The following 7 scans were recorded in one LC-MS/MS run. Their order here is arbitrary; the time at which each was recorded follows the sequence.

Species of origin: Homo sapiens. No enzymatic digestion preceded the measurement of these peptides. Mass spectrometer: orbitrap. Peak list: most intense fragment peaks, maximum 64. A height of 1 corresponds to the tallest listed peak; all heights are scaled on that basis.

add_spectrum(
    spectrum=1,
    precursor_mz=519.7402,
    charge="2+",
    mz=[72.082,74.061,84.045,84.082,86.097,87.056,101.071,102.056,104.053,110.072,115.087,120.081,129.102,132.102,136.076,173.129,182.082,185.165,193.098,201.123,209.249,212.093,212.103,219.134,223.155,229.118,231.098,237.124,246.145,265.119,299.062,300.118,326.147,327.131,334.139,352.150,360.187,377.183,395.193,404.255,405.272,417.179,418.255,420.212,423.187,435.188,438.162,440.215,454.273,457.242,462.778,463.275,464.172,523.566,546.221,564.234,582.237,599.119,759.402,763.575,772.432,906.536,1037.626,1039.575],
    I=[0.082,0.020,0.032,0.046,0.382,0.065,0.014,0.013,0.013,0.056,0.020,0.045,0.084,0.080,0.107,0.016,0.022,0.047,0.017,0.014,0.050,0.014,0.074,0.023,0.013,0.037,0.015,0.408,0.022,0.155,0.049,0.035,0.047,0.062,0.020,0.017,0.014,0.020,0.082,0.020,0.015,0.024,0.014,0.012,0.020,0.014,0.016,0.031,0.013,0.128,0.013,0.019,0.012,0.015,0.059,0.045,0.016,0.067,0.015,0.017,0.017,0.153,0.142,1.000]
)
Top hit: TYSTEPNNL
Confidence: 99%
Competing matches: none close
Peak assignments: a2 (237.124) | imm(L/I) (86.097) | b2 (265.119) | y4 (457.242) | imm(Y) (136.076) | y1 (132.102) | imm(N) (87.056) | internal PNN (326.147) | b5-H2O (564.234) | y2-NH3 (229.118) | imm(E-H2O) (84.045) | y4-NH3 (440.215) | y2 (246.145) | b3-H2O (334.139) | a1 (74.061) | b3 (352.150) | b5 (582.237) | b4-H2O (435.188) | y3 (360.187) | imm(E) (102.056)
RT: 41.8 min

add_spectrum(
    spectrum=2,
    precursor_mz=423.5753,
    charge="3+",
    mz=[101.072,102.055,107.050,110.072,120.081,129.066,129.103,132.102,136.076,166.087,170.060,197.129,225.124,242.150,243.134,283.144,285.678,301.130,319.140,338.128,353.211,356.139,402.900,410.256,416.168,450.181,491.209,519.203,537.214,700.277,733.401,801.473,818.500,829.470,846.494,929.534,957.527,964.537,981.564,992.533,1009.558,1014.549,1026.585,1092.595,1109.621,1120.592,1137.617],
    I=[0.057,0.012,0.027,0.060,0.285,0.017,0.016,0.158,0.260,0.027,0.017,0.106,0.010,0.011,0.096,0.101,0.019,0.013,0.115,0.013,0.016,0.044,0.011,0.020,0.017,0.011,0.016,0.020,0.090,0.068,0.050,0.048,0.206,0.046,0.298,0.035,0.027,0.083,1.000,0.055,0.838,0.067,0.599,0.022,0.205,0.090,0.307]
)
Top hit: KRREYLYQL
Confidence: 99%
Competing matches: none close
Peak assignments: a7 (981.564) | b7 (1009.558) | b8 (1137.617) | b6 (846.494) | imm(Y) (136.076) | a6 (818.500) | a8 (1109.621) | y1 (132.102) | y2-NH3 (243.134) | b8-NH3 (1120.592) | imm(Q) (101.072) | b7-NH3 (992.533) | b6-NH3 (829.470) | b4^2 (285.678) | imm(E) (102.055) | y2-H2O (242.150)
RT: 59.6 min

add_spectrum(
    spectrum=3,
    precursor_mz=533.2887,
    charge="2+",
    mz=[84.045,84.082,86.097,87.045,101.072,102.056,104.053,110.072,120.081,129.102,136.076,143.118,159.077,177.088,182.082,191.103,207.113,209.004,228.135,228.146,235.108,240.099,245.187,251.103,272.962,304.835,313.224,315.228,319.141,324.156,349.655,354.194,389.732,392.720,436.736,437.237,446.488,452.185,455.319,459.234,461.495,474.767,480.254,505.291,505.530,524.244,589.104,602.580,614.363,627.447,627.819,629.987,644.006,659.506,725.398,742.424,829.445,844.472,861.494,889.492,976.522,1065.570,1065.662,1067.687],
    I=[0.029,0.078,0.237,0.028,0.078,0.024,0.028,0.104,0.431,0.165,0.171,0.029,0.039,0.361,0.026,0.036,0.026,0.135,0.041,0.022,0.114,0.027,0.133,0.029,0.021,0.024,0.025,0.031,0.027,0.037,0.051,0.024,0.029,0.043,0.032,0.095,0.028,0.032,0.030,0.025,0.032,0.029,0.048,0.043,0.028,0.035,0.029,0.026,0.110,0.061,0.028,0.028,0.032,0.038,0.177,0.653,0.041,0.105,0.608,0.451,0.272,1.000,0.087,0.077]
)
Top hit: KRISEQFSA
Confidence: 98%
Competing matches: none close
Peak assignments: p (1065.570) | b6 (742.424) | a7 (861.494) | b7 (889.492) | imm(F) (120.081) | y2 (177.088) | b8 (976.522) | imm(L/I) (86.097) | b6-NH3 (725.398) | internal FS (235.108) | b5 (614.363) | imm(K-NH3) (84.082) | imm(Q) (101.072) | b8-NH3^2 (480.254) | y2-H2O (159.077) | y3 (324.156) | b7-NH3^2 (436.736) | imm(E-H2O) (84.045) | internal FS-CO (207.113) | imm(E) (102.056)
RT: 35.3 min

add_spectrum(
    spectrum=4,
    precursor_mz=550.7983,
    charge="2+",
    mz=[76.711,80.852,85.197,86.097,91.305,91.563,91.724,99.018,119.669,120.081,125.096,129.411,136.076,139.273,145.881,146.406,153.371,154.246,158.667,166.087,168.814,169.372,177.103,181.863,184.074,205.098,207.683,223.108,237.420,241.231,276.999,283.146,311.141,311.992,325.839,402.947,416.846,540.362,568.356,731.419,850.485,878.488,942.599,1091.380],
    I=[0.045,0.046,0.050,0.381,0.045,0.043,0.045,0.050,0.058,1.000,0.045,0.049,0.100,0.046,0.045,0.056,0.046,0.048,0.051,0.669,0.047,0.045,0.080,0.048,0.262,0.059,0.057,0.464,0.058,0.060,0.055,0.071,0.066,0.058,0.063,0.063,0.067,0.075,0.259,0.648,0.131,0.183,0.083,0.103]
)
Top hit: ARNLIYFGF
Confidence: 99%
Competing matches: none close
Peak assignments: imm(F) (120.081) | y1 (166.087) | b6 (731.419) | y2 (223.108) | imm(L/I) (86.097) | b5 (568.356) | b7 (878.488) | imm(Y) (136.076) | a5 (540.362) | internal YF-CO (283.146) | internal YF (311.141) | y2-H2O (205.098)
RT: 105.7 min

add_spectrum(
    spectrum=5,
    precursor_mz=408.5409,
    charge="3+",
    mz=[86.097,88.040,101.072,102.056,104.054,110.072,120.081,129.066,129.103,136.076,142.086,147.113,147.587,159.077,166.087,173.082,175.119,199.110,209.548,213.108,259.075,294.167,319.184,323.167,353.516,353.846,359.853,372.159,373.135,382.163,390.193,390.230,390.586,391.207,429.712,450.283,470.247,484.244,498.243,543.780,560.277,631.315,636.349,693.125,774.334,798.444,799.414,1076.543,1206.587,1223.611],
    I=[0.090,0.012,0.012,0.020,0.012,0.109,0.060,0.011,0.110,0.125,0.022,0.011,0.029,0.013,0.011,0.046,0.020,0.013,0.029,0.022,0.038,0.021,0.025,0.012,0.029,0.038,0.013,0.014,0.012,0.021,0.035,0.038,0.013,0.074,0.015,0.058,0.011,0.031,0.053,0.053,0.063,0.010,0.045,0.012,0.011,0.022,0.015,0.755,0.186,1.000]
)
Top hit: HRMYGEKRF
Confidence: 99%
Competing matches: none close
Peak assignments: p (1223.611) | imm(Y) (136.076) | imm(H) (110.072) | y6-H2O^2 (391.207) | imm(F) (120.081) | y3 (450.283) | y8^2 (543.780) | y5 (636.349) | b2^2 (147.587) | b3^2 (213.108) | b2 (294.167) | imm(E) (102.056) | y6 (799.414) | imm(M) (104.054) | y1 (166.087) | b6 (774.334)
RT: 21.9 min

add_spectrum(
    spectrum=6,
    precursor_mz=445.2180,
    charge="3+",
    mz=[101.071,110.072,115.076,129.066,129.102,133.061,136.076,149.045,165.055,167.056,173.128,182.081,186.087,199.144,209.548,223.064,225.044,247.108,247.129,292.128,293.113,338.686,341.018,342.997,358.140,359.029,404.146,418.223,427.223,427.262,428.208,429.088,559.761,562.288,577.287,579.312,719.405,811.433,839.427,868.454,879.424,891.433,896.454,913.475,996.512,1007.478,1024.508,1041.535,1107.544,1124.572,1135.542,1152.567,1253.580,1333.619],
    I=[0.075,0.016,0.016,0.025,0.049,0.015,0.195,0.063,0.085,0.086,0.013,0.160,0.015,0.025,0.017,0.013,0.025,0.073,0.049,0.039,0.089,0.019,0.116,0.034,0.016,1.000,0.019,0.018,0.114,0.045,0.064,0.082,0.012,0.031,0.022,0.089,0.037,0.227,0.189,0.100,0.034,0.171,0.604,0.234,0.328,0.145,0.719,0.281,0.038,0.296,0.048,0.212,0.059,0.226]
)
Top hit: RRHEPYGQQY
Confidence: 99%
Competing matches: none close
Peak assignments: b8 (1024.508) | b7 (896.454) | a8 (996.512) | a9 (1124.572) | a6 (811.433) | b9 (1152.567) | imm(Y) (136.076) | b6 (839.427) | y1 (182.081) | b8-NH3 (1007.478) | a7 (868.454) | y2-NH3 (293.113) | b4 (579.312) | imm(Q) (101.071) | b9-NH3 (1135.542) | y2-H2O (292.128) | b7-NH3 (879.424) | b4-NH3 (562.288) | b5^2 (338.686) | imm(H) (110.072)
RT: 20.4 min

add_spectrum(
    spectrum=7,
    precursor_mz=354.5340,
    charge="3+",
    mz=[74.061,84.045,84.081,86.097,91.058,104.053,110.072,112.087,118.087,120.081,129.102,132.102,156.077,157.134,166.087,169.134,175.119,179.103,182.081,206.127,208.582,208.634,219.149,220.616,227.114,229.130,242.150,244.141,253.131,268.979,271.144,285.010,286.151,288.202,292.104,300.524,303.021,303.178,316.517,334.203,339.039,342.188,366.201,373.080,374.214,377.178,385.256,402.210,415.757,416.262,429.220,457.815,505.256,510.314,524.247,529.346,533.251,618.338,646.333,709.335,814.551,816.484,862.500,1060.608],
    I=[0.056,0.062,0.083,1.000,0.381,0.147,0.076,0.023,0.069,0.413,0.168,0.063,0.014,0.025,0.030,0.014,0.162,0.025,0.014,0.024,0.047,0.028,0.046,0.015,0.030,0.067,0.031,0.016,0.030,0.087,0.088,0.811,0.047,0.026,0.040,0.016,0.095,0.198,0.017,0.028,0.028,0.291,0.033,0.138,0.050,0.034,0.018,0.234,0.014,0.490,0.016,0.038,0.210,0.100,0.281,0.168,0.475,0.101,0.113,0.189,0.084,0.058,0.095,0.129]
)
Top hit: SRSAMILQR
Confidence: 99%
Competing matches: none close
Peak assignments: imm(L/I) (86.097) | y3 (416.262) | b5 (533.251) | b4 (402.210) | a5 (505.256) | y2 (303.178) | y4 (529.346) | y1 (175.119) | imm(M) (104.053) | b6 (646.333) | a6 (618.338) | imm(Q-NH3) (84.045) | a4 (374.214) | y2-NH3 (286.151) | b2-NH3 (227.114) | y3^2 (208.634) | imm(R-NH3) (112.087) | b2 (244.141)
RT: 37.5 min